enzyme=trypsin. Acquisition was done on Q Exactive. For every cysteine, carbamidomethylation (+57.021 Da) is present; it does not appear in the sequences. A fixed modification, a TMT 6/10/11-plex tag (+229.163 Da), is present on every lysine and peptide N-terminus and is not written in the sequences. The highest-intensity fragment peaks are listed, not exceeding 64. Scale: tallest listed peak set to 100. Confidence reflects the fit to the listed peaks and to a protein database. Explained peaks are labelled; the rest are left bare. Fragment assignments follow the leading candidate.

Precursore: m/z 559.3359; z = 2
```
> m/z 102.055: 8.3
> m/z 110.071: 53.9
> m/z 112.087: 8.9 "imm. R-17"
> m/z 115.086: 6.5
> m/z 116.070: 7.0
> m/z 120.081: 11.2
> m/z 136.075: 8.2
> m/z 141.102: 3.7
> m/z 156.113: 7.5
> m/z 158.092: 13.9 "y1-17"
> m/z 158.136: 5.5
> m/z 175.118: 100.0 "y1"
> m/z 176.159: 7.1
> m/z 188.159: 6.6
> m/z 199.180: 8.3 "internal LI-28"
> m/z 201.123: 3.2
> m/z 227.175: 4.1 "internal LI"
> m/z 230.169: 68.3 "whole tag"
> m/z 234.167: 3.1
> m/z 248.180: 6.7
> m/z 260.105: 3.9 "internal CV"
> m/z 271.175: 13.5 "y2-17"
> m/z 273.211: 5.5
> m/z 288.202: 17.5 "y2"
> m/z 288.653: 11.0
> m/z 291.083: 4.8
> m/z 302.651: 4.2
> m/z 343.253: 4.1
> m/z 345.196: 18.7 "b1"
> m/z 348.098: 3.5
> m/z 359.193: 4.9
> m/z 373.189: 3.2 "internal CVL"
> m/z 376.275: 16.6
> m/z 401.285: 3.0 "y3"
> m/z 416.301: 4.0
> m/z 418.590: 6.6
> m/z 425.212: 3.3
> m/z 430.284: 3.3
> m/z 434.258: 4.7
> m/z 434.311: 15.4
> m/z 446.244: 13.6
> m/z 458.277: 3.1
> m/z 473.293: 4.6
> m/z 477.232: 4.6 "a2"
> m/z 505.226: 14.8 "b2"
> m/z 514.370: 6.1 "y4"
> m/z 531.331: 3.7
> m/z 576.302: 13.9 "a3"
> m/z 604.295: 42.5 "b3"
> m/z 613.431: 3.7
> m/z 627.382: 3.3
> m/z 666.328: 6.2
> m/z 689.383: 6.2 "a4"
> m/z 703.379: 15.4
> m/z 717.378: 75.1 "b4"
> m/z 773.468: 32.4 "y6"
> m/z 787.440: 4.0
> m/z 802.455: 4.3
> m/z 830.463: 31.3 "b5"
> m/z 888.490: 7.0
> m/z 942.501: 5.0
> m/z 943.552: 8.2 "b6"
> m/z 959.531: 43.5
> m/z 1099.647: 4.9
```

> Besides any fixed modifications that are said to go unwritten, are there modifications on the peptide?
No, there is none to report.

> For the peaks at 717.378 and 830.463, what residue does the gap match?
Gap 113.085: leucine or isoleucine (L/I), residue mass 113.084.

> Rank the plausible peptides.
1. DCVLILR (99%)

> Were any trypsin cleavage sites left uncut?
Missed sites: 0.

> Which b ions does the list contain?
b1, b2, b3, b4, b5 and b6.